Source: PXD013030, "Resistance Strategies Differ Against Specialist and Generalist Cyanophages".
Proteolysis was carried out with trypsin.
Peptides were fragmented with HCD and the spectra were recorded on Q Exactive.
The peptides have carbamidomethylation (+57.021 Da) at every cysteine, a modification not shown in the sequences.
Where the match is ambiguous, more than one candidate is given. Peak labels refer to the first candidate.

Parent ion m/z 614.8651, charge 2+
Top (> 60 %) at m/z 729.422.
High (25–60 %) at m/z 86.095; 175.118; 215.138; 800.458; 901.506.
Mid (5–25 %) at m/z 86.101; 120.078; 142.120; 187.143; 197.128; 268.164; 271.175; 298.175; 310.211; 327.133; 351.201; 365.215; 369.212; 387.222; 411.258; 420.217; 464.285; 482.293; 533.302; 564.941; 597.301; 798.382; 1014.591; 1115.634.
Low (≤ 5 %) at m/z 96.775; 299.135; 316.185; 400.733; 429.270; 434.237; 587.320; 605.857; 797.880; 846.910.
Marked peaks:
175.118: y1 +R
420.217: y4 +SSA
533.302: y5 +L
729.422: y7 +PV
365.215: y7^2+
800.458: y8 +A
400.733: y8^2+
901.506: y9 +T
1014.591: y10 +L
1115.634: y11 +T
215.138: b2 +IT
429.270: b4 +LT
197.128: b2-H2O
310.211: b3-H2O
411.258: b4-H2O
482.293: b5-H2O
187.143: a2
605.857: p-H2O^2+
268.164: int. APV
298.175: int. TLT-H2O
316.185: int. TLT
369.212: int. TAPV
387.222: int. TLTA
86.095: Imm-L/I
Peptide: ITLTAPVLSSAR
Estimated confidence: 99%
Modified residues: none; Chemical formula: C54H97N15O17; Calculated monoisotopic mass: 1227.7187 Da; Matched intensity: 79%; Backbone bonds with an ion: 8 of 11; Order taken from the database: P6-V7, S9-A11